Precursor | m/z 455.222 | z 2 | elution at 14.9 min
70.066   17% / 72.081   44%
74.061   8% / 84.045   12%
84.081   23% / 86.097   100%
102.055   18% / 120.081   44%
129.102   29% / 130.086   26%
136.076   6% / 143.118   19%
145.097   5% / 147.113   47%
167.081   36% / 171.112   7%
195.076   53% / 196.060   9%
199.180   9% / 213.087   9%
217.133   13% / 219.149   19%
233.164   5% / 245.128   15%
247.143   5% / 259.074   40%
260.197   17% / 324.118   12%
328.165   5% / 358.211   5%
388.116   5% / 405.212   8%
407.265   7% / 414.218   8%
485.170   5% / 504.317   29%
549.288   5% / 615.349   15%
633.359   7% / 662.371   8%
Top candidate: EM[Oxidation]EPFLK
Match confidence: firm
Formula: C41H64N8O13S | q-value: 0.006 | Observed mass: 908.429 Da | Order not fixed by the main ion series: E1-M2
Fragment annotation: immonium P 70.07; immonium E-H2O 84.05; immonium K-NH3 84.08; immonium L/I 86.10; a(1) 102.06; immonium F 120.08; y(1)-H2O 129.10; y(1)-NH3 130.09; y(1) 147.11; b(2)-CH4SO 213.09; PF-CO internal 217.13; PF internal 245.13; b(2)-H2O 259.07; y(2) 260.20; PFL internal 358.21; b(3)-H2O 388.12; y(3) 407.27; b(4)-H2O 485.17; y(4) 504.32; y(5)-H2O 615.35; y(5) 633.36

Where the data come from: Experimental condition: organism: SEM1b microbial consortium (Ruminiclostridium thermocellum, Coprothermobacter proteolyticus, Methanothermobacter thermautotrophicus and others); material: cells from culture; medium: spruce cellulose medium; time: 18 h. The proteins underwent trypsin digestion. Fragmentation was carried out by HCD, with Q Exactive as the instrument.